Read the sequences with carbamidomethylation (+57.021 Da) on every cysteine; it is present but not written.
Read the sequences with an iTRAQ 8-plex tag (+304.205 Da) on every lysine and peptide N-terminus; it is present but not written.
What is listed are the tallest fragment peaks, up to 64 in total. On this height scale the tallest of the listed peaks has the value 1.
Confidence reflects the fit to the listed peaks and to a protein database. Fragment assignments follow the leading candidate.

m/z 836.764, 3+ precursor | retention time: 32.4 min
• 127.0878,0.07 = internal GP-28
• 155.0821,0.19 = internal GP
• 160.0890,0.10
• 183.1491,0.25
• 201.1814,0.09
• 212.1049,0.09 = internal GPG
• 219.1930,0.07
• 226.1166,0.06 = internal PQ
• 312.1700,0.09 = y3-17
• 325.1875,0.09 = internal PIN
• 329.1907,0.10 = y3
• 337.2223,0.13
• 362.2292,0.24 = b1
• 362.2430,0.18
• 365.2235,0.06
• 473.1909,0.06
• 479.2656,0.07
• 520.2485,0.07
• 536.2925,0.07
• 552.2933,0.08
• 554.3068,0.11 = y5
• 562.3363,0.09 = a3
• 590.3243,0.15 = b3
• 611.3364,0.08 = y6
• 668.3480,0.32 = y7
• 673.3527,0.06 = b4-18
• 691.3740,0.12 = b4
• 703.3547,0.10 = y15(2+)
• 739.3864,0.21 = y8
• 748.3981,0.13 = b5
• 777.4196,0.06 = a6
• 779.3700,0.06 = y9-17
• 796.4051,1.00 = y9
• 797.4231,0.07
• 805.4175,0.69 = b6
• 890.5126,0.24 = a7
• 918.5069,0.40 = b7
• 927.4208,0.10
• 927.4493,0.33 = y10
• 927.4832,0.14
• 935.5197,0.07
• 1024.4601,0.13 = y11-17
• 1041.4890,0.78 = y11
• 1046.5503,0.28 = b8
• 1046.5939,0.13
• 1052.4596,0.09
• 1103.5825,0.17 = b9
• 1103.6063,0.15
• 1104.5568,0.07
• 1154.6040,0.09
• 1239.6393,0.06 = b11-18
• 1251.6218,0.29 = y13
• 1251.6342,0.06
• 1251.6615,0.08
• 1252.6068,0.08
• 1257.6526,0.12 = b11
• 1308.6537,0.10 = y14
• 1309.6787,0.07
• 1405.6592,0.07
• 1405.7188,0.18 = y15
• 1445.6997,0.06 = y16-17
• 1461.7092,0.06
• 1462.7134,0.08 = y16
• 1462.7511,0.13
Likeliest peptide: GPMTGGIQGPGPINMGAGGPQGPR, probability 99%
Calculated monoisotopic mass: 2507.2680 Da
Bond coverage: 18 of 23
Protein: Cleavage stimulation factor subunit 2 tau variant (Cstf2t, Q8C7E9)
Position in protein: 473-496
Organism: Mus musculus
Measured neutral mass: 2507.270 Da
Order not fixed by the main ion series: P2-M3, P12-I13, P20-Q21, G22-R24

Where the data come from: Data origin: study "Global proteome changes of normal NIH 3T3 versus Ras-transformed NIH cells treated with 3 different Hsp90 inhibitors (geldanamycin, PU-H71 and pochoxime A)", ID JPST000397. Organism: Mus musculus. Recorded for this sample: material: cultured fibroblast cells; time: 24 h treatment; medium: DMEM with 10% fetal bovine serum; mixed in run: normal NIH-3T3 and Ras-transformed NIH-3T3 cells treated with vehicle (DMSO), geldanamycin, PU-H71 or pochoxime A. The peptides result from digestion with trypsin. The instrument used was TripleTOF 5600.